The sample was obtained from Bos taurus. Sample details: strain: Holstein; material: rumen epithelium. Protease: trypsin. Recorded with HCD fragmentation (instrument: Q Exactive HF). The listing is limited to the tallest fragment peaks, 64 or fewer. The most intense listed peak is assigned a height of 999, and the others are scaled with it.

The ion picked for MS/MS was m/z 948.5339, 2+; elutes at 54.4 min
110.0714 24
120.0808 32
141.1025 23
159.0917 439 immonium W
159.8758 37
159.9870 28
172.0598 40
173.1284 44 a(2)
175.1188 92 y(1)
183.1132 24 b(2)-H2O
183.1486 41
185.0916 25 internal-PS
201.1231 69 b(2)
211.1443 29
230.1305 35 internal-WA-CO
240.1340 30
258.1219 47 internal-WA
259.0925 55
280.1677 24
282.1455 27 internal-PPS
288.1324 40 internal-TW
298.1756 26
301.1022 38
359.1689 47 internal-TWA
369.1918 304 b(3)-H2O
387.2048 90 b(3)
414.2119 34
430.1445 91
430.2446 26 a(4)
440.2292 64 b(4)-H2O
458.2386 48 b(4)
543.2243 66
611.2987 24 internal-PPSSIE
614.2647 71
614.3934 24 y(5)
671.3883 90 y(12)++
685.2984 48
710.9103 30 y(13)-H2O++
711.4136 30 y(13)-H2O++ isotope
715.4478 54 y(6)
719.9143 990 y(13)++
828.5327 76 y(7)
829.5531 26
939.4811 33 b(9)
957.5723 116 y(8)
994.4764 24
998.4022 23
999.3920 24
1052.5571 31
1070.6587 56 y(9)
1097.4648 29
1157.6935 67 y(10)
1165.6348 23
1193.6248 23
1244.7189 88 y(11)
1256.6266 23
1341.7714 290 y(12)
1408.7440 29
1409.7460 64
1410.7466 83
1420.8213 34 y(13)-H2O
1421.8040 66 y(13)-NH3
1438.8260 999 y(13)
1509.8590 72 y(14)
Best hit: VTWAPPSSIELTNLLVR, 0.99
Chemical formula: C87H142N22O25; Precursor mass error: +0.8 ppm; Protein: Fibronectin (FN1, P07589); Protein positions: 1377-1393; Neutral mass: 1895.053 Da; Residues the ladder does not order: V1-T2, N13-V16